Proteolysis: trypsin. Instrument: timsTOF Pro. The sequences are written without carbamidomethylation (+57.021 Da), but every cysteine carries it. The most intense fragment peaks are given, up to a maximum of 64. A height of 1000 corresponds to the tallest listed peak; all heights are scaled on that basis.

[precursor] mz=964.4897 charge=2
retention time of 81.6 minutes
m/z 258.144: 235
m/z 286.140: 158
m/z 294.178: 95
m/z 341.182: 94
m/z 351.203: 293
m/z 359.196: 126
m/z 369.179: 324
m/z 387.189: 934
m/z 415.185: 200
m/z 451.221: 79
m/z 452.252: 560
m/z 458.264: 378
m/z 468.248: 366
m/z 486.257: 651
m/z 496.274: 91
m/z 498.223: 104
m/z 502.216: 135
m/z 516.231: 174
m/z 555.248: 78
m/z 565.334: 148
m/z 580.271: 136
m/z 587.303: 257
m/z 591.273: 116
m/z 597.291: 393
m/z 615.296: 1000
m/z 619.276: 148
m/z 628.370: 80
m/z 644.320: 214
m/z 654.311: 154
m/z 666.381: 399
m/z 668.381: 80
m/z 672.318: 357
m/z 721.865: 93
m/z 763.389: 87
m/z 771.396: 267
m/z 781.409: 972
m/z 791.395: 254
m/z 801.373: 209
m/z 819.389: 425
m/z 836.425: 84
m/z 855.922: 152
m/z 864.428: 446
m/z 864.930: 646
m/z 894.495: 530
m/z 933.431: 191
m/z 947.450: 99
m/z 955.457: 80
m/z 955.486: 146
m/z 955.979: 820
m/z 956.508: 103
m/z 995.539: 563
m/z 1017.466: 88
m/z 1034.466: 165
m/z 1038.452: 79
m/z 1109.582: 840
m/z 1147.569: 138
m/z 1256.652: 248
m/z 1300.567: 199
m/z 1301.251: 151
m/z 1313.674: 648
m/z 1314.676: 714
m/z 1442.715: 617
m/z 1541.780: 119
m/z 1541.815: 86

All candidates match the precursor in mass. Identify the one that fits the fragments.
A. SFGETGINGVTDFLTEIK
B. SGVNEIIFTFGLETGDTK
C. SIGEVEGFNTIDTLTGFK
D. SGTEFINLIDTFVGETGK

It is C, SIGEVEGFNTIDTLTGFK.

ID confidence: secure
Annotated peaks: 294.178 = y2, 351.203 = y3, 452.252 = y4, 565.334 = y5, 666.381 = y6, 781.409 = y7, 894.495 = y8, 995.539 = y9, 1109.582 = y10, 1256.652 = y11, 1313.674 = y12, 1442.715 = y13, 721.865 = y13^2, 1541.780 = y14, 771.396 = y14^2, 864.428 = y16^2, 258.144 = b3, 387.189 = b4, 486.257 = b5, 615.296 = b6, 672.318 = b7, 819.389 = b8, 933.431 = b9, 1147.569 = b11, 855.922 = y16-NH3^2, 369.179 = b4-H2O, 468.248 = b5-H2O, 597.291 = b6-H2O, 654.311 = b7-H2O, 801.373 = b8-H2O, 458.264 = a5, 587.303 = a6, 644.320 = a7, 791.395 = a8, 955.486 = parent-H2O^2, 955.979 = parent-NH3^2, 286.140 = GEV internal, 415.185 = GEVE internal, 864.930 = y16^2 iso1, 1314.676 = y12 iso1